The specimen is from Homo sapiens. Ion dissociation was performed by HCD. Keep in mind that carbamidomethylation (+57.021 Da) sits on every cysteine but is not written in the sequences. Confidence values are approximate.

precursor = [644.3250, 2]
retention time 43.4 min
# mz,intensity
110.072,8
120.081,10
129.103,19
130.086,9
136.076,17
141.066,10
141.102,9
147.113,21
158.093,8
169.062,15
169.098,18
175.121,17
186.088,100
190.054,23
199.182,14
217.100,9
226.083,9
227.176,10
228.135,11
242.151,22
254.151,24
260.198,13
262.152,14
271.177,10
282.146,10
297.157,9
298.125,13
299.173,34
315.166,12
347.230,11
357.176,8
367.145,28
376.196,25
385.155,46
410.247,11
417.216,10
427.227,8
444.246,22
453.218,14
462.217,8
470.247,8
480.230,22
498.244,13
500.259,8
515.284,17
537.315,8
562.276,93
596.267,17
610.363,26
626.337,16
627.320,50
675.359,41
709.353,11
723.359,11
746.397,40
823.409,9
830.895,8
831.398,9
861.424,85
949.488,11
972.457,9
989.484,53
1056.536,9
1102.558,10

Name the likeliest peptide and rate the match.
ANIQDAIWNSR - 99%

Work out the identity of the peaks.
186.088  b2
562.276  y4
861.424  y7
989.484  y8
675.359  y5
746.397  y6
299.173  b3
376.196  y3
242.151  internal-IQ
596.267  b6-17
175.121  y1
169.062  b2-17
262.152  y2
709.353  b7-17
228.135  internal-NI
1102.558  y9
271.177  a3
282.146  b3-17
972.457  y8-17
357.176  internal-IQD
158.093  a2

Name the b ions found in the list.
b2 and b3.

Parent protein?
Toll-like receptor 5 (TLR5, O60602), residues 742 to 752.

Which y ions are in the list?
y1, y2, y3, y4, y5, y6, y7, y8 and y9.

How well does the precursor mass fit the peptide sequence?
The error is -1.0 ppm relative to the theoretical m/z of 644.3257.